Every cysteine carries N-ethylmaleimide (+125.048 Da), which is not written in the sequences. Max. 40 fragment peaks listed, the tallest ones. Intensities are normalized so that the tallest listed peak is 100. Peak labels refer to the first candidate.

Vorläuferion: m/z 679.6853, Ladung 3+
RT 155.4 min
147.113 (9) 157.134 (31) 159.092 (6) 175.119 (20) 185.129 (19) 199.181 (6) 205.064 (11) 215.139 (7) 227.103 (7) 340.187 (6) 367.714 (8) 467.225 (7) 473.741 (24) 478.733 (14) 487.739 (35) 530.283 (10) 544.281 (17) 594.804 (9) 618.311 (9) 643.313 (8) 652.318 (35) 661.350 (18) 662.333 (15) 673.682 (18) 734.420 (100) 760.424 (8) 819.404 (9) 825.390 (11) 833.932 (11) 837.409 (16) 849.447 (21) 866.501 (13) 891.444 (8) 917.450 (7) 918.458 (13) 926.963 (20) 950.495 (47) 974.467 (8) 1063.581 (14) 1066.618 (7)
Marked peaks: 175.12 [y1+ +R], 734.42 [y6+], 367.71 [y6++], 849.45 [y7+ +D], 950.50 [y8+ +T], 1063.58 [y9+ +L], 833.93 [y14++], 891.44 [y15++ +D], 926.96 [y16++ +A], 618.31 [y16+++], 185.13 [b2+ +AL], 837.41 [b8+], 974.47 [b9+ +H], 487.74 [b9++], 544.28 [b10++ +L], 594.80 [b11++ +T], 652.32 [b12++ +D], 918.46 [y16-NH3++], 819.40 [b8-H2O+], 478.73 [b9-H2O++], 643.31 [b12-H2O++], 157.13 [a2+], 673.68 [p-H2O+++], 215.14 [LT internal], 467.23 [HEIS internal]
Sequence: ALADHEISHLTDPTTIFR
P(correct): 0.99
Modified residues: none
Chemical formula: C90H141N25O29
Monoisotopic mass: 2036.0327 Da
Mass error: +0.7 ppm
Cleavages seen: 9 of 17
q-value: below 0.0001
From protein: GTPase-activating protein (RasGAP1, P48423)
Taxon: Drosophila melanogaster
Observed mass: 2036.034 Da
Order not fixed by the main ion series: A1-L2, H5-S8, P13-F17

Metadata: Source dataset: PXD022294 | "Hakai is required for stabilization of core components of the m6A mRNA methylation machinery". The sample analysed here came from Drosophila melanogaster. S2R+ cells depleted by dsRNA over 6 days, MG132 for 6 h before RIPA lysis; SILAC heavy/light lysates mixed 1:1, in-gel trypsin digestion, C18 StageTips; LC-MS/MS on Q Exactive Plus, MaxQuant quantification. Sample conditions: strain: S2R+; material: cells; genotype: control knockdown (lacZ dsRNA). Digestion was done with trypsin. Acquisition: HCD on Q Exactive Plus.